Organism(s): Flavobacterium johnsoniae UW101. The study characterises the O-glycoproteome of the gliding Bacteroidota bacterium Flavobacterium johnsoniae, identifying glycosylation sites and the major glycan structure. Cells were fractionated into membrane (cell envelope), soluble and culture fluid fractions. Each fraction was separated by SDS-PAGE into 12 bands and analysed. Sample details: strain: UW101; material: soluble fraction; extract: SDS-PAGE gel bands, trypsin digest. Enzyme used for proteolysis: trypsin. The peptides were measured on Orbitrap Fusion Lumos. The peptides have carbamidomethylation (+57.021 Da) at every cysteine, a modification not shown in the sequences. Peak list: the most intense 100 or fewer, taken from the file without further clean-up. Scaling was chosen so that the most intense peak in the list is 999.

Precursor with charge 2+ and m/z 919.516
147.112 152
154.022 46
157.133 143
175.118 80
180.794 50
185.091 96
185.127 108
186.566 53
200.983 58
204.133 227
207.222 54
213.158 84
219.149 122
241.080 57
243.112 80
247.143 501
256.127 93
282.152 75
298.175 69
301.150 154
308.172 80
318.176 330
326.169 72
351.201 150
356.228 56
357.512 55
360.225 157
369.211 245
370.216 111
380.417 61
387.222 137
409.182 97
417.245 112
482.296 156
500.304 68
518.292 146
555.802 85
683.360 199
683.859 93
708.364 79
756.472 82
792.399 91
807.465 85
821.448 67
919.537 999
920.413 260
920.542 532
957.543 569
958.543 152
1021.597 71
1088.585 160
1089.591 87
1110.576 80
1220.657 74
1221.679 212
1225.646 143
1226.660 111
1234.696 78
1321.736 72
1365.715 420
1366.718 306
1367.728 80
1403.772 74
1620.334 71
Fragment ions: 147.112 is y1+ | 157.133 is a2+ | 185.127 is b2+ | 204.133 is y2+ | 301.150 is y3-NH3+ | 308.172 is internal LHG | 318.176 is y3+ | 369.211 is b4-H2O+ | 370.216 is b4-H2O+ isotope | 387.222 is b4+ | 417.245 is y4+ | 482.296 is b5-H2O+ | 500.304 is b5+ | 518.292 is y5+ | 807.465 is b8+ | 1021.597 is b10+ | 1088.585 is y11+ | 1089.591 is y11+ isotope | 1221.679 is b12+ | 1225.646 is y12+ | 1226.660 is y12+ isotope | 1403.772 is b14-H2O+
Proposed sequence: AITTILHGLTGE[Methyl]VTVNGK
Confidence: 0.85
Elemental formula: C81H140N22O26 | Share of listed intensity explained: 32% | Bonds covered: 13 of 17 | Protein match: Copper-containing nitrite reductase (Fjoh_2418, A5FH74) | Residues: 419-436 | Organism: Flavobacterium johnsoniae | Order taken from the database: A1-I2, L9-T10, G11-E12